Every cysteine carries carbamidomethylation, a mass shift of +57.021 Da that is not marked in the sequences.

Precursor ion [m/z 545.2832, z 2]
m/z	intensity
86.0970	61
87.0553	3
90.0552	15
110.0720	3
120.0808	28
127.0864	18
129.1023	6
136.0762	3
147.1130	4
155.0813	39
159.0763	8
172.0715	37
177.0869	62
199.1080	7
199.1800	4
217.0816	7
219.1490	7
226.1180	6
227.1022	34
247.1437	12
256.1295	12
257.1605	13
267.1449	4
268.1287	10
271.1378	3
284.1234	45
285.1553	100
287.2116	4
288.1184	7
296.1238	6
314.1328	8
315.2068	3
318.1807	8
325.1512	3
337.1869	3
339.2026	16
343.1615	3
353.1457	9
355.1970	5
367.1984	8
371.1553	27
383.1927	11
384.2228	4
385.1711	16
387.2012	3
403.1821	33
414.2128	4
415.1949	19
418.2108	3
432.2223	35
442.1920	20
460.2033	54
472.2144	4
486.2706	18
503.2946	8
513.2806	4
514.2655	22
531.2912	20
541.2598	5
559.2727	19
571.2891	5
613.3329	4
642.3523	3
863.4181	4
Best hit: NGLFVVGPESA (firm, 99%)
Chemical formula: C49H76N12O16 | Bond coverage: 8 of 10 | Protein: 5-oxoprolinase (SMACR_03136, A0A8S8ZXX1) | Protein positions: 395-405 | Measured neutral mass: 1088.552 Da | Termini: one end was not made by the enzyme | Residues the ladder does not order: N1-G2, P8-E9
Ion assignments: {"86.0970": "imm(L/I)", "87.0553": "a1", "90.0552": "y1", "120.0808": "imm(F)", "127.0864": "internal GP-CO", "155.0813": "internal GP", "159.0763": "y2-H2O", "172.0715": "b2", "177.0869": "y2", "199.1080": "internal PE-CO", "217.0816": "internal ES", "219.1490": "internal FV-CO", "227.1022": "internal PE", "247.1437": "internal FV", "257.1605": "a3", "267.1449": "b3-H2O", "268.1287": "b3-NH3", "284.1234": "internal GPE", "285.1553": "b3", "288.1184": "y3-H2O", "296.1238": "internal PES-H2O", "314.1328": "internal PES", "318.1807": "internal GLF", "371.1553": "internal GPES", "383.1927": "internal VGPE", "385.1711": "y4-H2O", "403.1821": "y4", "414.2128": "b4-H2O", "415.1949": "b4-NH3", "432.2223": "b4", "442.1920": "y5-H2O", "460.2033": "y5", "503.2946": "a5", "513.2806": "b5-H2O", "514.2655": "b5-NH3", "531.2912": "b5", "541.2598": "y6-H2O", "559.2727": "y6", "613.3329": "b6-NH3"}

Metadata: Derived from Sordaria macrospora. The sample: strain: R19027 (wild type); genotype: wild type; genome: PRJNA391581; material: mycelium; time: 7 days; medium: BMM liquid medium; method: trypsin digestion, pH 8. Protein digestion was performed with trypsin.